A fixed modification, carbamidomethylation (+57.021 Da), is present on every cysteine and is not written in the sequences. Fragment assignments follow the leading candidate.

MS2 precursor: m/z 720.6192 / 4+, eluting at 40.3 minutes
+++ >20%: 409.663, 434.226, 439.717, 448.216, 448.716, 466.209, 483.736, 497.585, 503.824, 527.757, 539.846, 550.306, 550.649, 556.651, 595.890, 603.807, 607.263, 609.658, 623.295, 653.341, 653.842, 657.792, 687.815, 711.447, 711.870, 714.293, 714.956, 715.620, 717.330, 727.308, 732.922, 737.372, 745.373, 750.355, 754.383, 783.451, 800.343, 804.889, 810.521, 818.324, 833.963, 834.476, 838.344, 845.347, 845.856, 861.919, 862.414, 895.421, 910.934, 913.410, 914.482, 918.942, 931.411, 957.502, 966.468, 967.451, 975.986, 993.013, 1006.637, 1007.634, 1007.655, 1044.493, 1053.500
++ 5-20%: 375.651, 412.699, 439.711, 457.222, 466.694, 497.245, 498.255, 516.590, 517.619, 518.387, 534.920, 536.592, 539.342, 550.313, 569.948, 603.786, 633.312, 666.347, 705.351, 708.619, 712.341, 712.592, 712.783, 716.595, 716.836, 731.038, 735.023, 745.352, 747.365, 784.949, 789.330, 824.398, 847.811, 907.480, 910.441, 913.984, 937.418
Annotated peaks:
y6	711.447
y7 +V	810.521
y9 +PV	1006.637
y9²⁺	503.824
y10²⁺ +A	539.342
y11²⁺ +L	595.890
y13²⁺ +NC	732.922
y14²⁺ +T	783.451
y15²⁺ +T	833.963
y16²⁺ +C	913.984
y16³⁺	609.658
y17²⁺ +S	957.502
y18²⁺ +A	993.013
b7	737.372
b8 +S	824.398
b8²⁺	412.699
b9 +A	895.421
b9²⁺	448.216
b10 +A	966.468
b10²⁺	483.736
b11 +S	1053.500
b12²⁺ +C	607.263
b13²⁺ +T	657.792
b16²⁺ +TNC	845.347
b18²⁺ +LA	937.418
b9-NH3²⁺	439.711
b9²⁺ 13C	448.716
b16²⁺ 13C	845.856
y9 13C	1007.634
Best hit: KGEHDAVSAASCTTNCLAPVVSVLHKK
Assignment confidence: 0.99
PTMs: only the fixed ones; Elemental formula: C121H203N37O40S2; Calculated monoisotopic mass: 2878.4429 Da; Intensity explained: 34%; Protein's organism: Candidatus Lokiarchaeum

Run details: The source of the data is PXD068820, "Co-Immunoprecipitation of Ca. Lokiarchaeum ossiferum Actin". This one is from Candidatus Lokiarchaeum ossiferum. Recorded for this sample: material: formaldehyde-crosslinked cell lysate; treatment: IgG beads (control); extract: immunoprecipitation, on-bead digest. Protein digestion was performed with trypsin. Instrument: timsTOF HT.